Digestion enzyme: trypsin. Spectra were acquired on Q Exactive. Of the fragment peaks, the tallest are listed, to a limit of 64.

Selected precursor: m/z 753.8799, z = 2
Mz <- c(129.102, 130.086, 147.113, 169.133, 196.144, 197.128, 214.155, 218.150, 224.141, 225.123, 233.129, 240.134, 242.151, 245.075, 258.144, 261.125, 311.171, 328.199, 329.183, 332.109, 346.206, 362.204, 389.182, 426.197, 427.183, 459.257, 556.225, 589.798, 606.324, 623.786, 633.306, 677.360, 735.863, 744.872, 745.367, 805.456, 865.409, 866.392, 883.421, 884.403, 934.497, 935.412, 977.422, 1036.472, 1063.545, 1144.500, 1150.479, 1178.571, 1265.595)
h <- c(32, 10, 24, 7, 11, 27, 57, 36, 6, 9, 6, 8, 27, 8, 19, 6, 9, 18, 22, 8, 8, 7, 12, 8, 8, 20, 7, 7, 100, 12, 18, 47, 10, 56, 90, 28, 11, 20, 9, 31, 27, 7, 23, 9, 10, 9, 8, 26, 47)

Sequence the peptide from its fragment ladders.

A precursor at m/z 753.8799 with charge 2+ means a neutral mass of 1505.745 Da.

The y ladder begins at 19.018 (water plus a proton) and is read from the C-terminus:
y1 147.113: +128.095 = K
y2 218.150: +71.037 = A
y3 346.206: +128.056 = Q
y5 606.324: +260.118 = possibly L/I + M(+15.99), or P + Y (order not shown)
y6 677.360: +71.036 = A
y7 805.456: +128.096 = K
y8 934.497: +129.041 = E
y9 1063.545: +129.048 = E
y10 1178.571: +115.026 = D
y11 1265.595: +87.024 = S
Spacing between the final y ion and MH+: 241.16 = possibly L/I + Q (order not shown)

Beginning at a proton (1.007), read the b ions from the N-terminus:
b2 242.151: +241.144 = possibly L/I + Q (order not shown)
b3 329.183: +87.032 = S

The steps fix [241.144 Da]SDEEKA[260.118 Da]QAK, where a mass stands for residues that they leave open.

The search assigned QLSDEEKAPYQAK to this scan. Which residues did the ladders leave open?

QL weighs 241.143, for the gap of 241.144.
PY weighs 260.116, for the gap of 260.118.
Peptide mass: 1505.736 Da (calculated).

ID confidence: fairly high
Labelled peaks:
m/z 147.113: y1
m/z 218.150: y2
m/z 346.206: y3
m/z 606.324: y5
m/z 677.360: y6
m/z 805.456: y7
m/z 934.497: y8
m/z 1063.545: y9
m/z 1178.571: y10
m/z 589.798: y10++
m/z 1265.595: y11
m/z 633.306: y11++
m/z 242.151: b2
m/z 329.183: b3
m/z 129.102: y1-H2O
m/z 130.086: y1-NH3
m/z 328.199: y3-H2O
m/z 224.141: b2-H2O
m/z 225.123: b2-NH3
m/z 311.171: b3-H2O
m/z 426.197: b4-H2O
m/z 427.183: b4-NH3
m/z 556.225: b5-NH3
m/z 883.421: b8-H2O
m/z 884.403: b8-NH3
m/z 1144.500: b10-NH3
m/z 214.155: a2
m/z 744.872: precursor-H2O++
m/z 745.367: precursor-NH3++
m/z 233.129: int(PY-CO)
m/z 240.134: int(EK-H2O)
m/z 245.075: int(DE)
m/z 258.144: int(EK)
m/z 261.125: int(PY)
m/z 332.109: int(SDE)
m/z 389.182: int(PYQ)